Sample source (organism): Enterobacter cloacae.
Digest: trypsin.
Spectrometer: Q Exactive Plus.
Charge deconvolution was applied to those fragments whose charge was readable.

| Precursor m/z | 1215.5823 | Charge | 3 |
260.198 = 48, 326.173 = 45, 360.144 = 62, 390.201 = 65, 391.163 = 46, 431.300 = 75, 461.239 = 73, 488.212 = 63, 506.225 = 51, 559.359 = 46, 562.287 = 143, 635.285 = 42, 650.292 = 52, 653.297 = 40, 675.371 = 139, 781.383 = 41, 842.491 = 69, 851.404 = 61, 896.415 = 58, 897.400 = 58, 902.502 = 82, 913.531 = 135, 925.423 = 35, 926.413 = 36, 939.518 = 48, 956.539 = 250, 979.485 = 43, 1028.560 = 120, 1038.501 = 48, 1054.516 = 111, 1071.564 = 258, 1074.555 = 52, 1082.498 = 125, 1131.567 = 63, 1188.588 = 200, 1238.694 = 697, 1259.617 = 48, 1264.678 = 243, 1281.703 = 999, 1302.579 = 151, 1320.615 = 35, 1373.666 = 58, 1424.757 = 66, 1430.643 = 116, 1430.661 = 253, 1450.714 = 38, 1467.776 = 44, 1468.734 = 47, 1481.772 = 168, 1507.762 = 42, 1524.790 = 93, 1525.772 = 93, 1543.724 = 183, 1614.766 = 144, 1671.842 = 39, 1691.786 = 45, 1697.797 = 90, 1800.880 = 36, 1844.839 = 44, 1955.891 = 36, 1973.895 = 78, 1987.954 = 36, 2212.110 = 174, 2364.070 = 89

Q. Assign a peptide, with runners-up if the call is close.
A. FTEGAFKDWGYQLATEEFGGEPIDGGPWQK(carb)IK 90%

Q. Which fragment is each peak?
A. 260.198 (y(2)), 431.300 (y(3)), 559.359 (y(4)), 842.491 (y(6)), 956.539 (y(8)), 1071.564 (y(9)), 1281.703 (y(11)), 1467.776 (y(13)), 1524.790 (y(14)), 1671.842 (y(15)), 1800.880 (y(16)), 506.225 (b(5)), 653.297 (b(6)), 781.383 (b(7)), 896.415 (b(8)), 1082.498 (b(9)), 1302.579 (b(11)), 1430.643 (b(12)), 1543.724 (b(13)), 1614.766 (b(14)), 1844.839 (b(16)), 1973.895 (b(17)), 2364.070 (b(21)), 939.518 (y(8)-NH3), 1264.678 (y(11)-NH3), 1507.762 (y(14)-NH3), 488.212 (b(5)-H2O), 635.285 (b(6)-H2O), 1697.797 (b(15)-H2O), 1955.891 (b(17)-H2O), 1054.516 (a(9)), 326.173 (internal PID), 360.144 (internal TEE), 391.163 (internal EFGG), 1525.772 (y(14) 13C)

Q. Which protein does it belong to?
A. Isocitrate dehydrogenase [NADP] (icd, A0A7H8UIH3), residues 236 to 267.